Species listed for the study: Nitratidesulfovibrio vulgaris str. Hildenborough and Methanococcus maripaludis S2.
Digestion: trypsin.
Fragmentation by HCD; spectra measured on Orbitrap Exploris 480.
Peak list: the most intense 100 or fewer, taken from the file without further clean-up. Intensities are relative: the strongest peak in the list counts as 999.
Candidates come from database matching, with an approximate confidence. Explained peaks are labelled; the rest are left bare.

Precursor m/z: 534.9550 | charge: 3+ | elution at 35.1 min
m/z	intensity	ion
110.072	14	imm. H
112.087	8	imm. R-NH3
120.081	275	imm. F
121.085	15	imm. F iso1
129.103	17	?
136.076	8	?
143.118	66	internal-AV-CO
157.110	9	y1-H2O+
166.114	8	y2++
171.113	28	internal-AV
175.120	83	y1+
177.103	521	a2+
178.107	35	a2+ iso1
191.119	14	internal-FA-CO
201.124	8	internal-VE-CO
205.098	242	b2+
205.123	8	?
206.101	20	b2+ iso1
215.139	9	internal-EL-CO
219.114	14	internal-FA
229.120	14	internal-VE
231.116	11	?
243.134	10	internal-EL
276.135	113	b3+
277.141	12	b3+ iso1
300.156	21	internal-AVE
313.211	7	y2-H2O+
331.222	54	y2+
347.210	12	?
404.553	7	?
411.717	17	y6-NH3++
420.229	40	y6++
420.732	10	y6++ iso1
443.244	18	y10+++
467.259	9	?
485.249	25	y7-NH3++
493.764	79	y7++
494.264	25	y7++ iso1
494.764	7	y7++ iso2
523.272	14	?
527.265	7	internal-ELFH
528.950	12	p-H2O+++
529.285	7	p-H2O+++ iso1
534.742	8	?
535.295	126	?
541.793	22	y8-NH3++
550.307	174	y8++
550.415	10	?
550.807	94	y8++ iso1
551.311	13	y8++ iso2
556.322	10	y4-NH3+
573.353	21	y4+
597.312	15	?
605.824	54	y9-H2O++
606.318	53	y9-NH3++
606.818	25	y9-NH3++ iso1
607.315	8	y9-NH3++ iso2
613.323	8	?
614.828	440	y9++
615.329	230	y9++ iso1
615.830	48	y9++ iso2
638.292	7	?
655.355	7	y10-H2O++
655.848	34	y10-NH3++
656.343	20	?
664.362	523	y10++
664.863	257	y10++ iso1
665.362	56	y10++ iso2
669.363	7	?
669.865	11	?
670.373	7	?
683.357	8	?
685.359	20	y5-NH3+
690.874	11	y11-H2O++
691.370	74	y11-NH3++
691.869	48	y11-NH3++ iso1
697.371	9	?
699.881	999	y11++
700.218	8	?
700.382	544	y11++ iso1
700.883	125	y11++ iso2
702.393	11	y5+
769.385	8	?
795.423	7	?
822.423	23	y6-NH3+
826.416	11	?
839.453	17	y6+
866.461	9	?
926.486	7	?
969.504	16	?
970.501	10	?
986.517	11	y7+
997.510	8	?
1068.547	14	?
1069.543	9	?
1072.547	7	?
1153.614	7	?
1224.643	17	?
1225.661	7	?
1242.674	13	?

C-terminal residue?
Arginine (R)

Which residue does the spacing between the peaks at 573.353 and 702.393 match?
It works out to 129.040, which fits glutamate (E) (residue mass 129.043).

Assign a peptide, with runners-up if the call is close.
{"GFAVELFHELERR": 0.99}